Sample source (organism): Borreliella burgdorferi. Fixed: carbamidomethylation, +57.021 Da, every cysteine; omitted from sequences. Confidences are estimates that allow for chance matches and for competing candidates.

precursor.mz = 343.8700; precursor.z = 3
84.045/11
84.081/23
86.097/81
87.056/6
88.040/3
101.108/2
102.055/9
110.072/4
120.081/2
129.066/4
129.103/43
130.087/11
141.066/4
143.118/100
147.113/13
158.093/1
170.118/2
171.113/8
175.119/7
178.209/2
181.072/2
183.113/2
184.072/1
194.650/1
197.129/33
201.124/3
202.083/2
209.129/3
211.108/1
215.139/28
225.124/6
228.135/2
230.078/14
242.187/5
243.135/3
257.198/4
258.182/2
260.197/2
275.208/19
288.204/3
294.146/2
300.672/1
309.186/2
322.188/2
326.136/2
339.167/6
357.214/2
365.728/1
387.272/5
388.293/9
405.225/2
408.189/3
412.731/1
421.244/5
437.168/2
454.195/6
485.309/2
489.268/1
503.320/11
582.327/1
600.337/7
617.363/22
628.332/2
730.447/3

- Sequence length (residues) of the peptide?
  A total of 9 residues.

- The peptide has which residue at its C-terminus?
  Lysine, written K.

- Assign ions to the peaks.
  y1 147.113; y2 275.208; y3 388.293; y3++ 194.650; y5 617.363; y5++ 309.186; y6 730.447; y6++ 365.728; y1-H2O 129.103; y1-NH3 130.087; y2-H2O 257.198; y2-NH3 258.182; y4-NH3 485.309; y5-NH3 600.337; y5-NH3++ 300.672; y6-NH3++ 357.214; imm. K-NH3 84.081; imm. L/I 86.097; imm. N 87.056; imm. D 88.040; imm. K 101.108

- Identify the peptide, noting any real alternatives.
  [+42.0106]-VASLDNLKK
Match confidence: 98%